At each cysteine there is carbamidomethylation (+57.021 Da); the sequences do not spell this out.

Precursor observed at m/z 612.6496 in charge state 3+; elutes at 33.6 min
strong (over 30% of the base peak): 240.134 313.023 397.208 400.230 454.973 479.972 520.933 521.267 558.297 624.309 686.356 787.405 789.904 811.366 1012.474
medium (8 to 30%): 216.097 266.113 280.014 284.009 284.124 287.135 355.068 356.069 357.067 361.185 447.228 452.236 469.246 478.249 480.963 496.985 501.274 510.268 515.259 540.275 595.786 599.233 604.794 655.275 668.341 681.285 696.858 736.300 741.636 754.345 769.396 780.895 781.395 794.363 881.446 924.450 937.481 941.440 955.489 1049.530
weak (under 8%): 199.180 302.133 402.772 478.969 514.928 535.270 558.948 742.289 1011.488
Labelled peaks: {"y4": 400.230, "y5": 501.274, "y6": 558.297, "y7": 686.356, "y8": 787.405, "y10": 955.489, "y10++": 478.249, "y11++": 535.270, "y18++": 789.904, "b7": 540.275, "b9": 668.341, "b11": 881.446, "b13": 1049.530, "y8-H2O": 769.396, "y10-H2O": 937.481, "y10-H2O++": 469.246, "y13-NH3++": 604.794, "y16-H2O++": 696.858, "y18-H2O++": 780.895, "y18-NH3++": 781.395, "b3-H2O": 240.134, "TQG internal": 287.135}
Putative IDs:
#1 GSLPAGGAGVNPATQGTPAGR (0.99)
PTMs: none; Calculated monoisotopic mass: 1834.9286 Da; Residues the ladder does not order: G1-L3, P4-G7, A8-G9, P12-A13, P18-R21

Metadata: The sample originates from Homo sapiens. Fragmentation technique: HCD.